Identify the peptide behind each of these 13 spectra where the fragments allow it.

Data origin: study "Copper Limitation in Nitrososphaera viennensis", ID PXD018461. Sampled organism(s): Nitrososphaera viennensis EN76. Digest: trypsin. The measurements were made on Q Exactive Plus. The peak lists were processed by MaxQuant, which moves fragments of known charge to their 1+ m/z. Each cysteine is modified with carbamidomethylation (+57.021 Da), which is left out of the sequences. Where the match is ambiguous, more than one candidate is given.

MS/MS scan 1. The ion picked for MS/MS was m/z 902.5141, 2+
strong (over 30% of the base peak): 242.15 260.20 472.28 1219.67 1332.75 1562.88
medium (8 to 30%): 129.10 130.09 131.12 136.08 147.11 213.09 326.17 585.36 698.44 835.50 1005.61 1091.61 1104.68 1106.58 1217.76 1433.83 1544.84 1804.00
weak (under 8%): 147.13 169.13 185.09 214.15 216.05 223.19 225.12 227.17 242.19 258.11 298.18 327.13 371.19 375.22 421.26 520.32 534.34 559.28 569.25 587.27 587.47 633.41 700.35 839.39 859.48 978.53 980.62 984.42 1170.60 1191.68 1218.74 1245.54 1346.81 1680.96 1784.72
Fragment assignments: none made
Sequence: no peptide assigned

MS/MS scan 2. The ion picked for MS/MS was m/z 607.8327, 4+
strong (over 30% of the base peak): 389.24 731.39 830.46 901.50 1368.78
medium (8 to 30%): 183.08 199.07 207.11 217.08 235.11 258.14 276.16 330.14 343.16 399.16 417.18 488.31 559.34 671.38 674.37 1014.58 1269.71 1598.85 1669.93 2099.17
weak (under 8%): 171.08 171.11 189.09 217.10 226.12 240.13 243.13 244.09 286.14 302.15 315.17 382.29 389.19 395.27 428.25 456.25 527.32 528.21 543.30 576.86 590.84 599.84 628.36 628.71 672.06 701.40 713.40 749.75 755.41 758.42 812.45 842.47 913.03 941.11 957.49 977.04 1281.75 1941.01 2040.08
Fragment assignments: none made
Sequence: none found

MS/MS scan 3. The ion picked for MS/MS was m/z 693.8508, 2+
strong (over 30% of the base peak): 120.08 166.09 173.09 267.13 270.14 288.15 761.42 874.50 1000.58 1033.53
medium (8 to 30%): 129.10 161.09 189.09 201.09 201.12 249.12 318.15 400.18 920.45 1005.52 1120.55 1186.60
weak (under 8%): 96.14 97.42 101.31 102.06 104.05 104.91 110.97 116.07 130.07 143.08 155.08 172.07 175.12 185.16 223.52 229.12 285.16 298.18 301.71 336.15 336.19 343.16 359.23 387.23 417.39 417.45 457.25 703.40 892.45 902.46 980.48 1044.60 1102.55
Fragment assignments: 166.09 -> y1 +F, 267.13 -> y2 +T, 1186.60 -> y10, 201.09 -> b2 +AE, 920.45 -> b8, 1033.53 -> b9 +L, 1120.55 -> b10 +S, 249.12 -> y2-H2O, 336.15 -> y3-H2O, 1102.55 -> b10-H2O, 173.09 -> a2, 892.45 -> a8, 102.06 -> E immonium, 120.08 -> F immonium
Sequence: AESSFRELLSTF (0.60)

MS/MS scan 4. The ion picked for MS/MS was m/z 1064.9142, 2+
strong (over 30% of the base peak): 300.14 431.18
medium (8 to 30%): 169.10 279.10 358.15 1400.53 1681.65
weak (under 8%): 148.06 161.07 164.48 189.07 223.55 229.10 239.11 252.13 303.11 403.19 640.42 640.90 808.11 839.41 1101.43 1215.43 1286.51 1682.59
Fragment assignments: none made
Sequence: not identified

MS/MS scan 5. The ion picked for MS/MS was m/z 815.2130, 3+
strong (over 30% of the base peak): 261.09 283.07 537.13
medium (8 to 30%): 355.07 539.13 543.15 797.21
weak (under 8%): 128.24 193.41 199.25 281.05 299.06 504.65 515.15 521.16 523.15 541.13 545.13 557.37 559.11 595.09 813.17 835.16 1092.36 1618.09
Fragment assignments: none made
Sequence: unknown

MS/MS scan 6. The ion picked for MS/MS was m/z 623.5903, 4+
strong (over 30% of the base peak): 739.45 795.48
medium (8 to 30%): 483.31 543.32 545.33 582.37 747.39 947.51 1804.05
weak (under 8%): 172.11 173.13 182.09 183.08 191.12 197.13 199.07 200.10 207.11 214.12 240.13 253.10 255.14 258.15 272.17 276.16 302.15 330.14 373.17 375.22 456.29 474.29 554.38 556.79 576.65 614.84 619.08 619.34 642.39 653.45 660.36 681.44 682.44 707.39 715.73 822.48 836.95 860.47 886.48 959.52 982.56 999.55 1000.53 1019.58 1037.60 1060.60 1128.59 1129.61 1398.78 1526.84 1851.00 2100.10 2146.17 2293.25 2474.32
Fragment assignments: none made
Sequence: none found

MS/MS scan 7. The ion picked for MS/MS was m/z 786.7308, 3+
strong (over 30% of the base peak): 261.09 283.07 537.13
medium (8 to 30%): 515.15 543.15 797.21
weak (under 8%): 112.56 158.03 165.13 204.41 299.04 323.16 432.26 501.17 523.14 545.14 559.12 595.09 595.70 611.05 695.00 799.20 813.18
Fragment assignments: none made
Sequence: none found

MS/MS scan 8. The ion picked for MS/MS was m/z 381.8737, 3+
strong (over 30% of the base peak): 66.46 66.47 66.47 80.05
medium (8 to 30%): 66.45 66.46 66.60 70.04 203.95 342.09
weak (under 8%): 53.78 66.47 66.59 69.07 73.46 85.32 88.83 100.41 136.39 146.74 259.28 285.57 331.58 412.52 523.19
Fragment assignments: none made
Sequence: unidentified

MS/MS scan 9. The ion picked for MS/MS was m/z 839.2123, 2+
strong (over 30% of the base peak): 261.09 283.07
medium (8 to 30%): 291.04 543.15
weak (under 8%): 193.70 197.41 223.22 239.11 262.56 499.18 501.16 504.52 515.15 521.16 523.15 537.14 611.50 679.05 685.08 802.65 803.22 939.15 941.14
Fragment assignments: none made
Sequence: unassigned

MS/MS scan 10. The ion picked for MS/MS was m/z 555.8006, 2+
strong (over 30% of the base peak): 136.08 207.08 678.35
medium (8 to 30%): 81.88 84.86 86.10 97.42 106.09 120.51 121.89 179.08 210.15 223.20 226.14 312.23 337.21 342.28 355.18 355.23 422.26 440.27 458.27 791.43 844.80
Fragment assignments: none made
Sequence: unknown

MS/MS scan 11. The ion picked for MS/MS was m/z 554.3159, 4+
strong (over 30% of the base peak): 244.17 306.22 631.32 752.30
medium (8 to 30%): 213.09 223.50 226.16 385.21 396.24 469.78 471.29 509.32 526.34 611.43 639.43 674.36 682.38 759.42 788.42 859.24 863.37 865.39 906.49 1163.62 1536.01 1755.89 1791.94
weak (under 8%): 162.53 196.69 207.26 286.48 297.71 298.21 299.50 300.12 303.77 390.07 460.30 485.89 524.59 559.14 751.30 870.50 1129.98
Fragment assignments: none made
Sequence: not identified

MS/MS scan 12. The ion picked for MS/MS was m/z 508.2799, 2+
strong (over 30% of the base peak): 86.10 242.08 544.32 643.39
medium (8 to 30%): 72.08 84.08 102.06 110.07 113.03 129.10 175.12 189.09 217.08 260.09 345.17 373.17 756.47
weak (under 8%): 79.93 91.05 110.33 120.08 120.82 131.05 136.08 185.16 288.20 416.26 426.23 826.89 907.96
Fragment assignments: none made
Sequence: none found

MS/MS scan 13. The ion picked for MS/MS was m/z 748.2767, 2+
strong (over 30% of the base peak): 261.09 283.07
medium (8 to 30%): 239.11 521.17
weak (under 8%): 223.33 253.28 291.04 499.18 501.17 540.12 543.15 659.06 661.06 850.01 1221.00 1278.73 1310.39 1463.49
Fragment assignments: none made
Sequence: not identified